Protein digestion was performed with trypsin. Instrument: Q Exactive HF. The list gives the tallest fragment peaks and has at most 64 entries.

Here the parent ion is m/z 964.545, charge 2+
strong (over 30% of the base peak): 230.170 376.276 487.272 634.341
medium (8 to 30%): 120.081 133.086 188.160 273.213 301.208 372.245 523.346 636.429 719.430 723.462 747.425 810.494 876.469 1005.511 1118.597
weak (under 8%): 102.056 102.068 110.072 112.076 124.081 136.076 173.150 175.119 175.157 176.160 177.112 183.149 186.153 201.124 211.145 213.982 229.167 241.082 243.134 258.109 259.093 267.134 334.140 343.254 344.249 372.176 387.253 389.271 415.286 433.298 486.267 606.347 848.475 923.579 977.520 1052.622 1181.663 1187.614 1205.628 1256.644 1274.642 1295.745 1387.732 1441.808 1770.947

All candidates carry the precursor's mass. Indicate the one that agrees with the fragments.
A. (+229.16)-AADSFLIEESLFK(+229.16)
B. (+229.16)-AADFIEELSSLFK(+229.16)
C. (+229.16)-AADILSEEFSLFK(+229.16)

Best fit: B
b and y ions that find a matching peak: 9 for A, 18 for B and 9 for C.

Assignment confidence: 0.99
Peak identities: [(102.056, "imm E"), (120.081, "imm F"), (201.124, "int. LS"), (230.170, "whole tag"), (241.082, "int. EE-H2O"), (243.134, "int. IE"), (259.093, "int. EE"), (273.213, "a1"), (301.208, "b1"), (334.140, "int. ADF"), (344.249, "a2"), (372.176, "int. IEE"), (372.245, "b2"), (376.276, "y1"), (487.272, "b3"), (523.346, "y2"), (606.347, "a4"), (634.341, "b4"), (636.429, "y3"), (719.430, "a5"), (723.462, "y4"), (747.425, "b5"), (810.494, "y5"), (848.475, "a6"), (876.469, "b6"), (923.579, "y6"), (977.520, "a7"), (1005.511, "b7"), (1052.622, "y7"), (1118.597, "b8"), (1181.663, "y8"), (1187.614, "b9-H2O"), (1205.628, "b9"), (1274.642, "b10-H2O"), (1387.732, "b11-H2O"), (1441.808, "y10")]